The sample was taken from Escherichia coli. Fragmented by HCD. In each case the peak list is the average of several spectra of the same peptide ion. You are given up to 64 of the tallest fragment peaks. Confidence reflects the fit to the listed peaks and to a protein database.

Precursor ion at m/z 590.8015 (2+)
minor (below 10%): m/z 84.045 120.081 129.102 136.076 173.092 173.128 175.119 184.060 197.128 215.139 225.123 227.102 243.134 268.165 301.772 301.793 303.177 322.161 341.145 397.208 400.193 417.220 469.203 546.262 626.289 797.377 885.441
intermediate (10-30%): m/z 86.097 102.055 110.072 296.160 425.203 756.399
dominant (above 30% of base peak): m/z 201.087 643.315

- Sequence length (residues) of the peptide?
  Residue count: 10.

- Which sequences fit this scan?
  Q[Gln->pyro-Glu]IAELPENQR
P(correct): 99%
Alternative assignments: none found

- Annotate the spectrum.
  a1 84.05; L/I immonium 86.10; E immonium 102.06; AE-CO internal 173.09; y1 175.12; a2 197.13; AE internal 201.09; EL-CO internal 215.14; b2 225.12; PE internal 227.10; EL internal 243.13; a3 268.17; b3 296.16; y2 303.18; y5²⁺ 322.16; PEN internal 341.15; a4 397.21; y3-NH3 400.19; y3 417.22; b4 425.20; PENQ internal 469.20; y4 546.26; y5-NH3 626.29; y5 643.32; y6 756.40; y7 885.44

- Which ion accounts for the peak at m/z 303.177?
  m/z 303.177 is due to y2, that is, the last 2 residues (QR), charge 1+.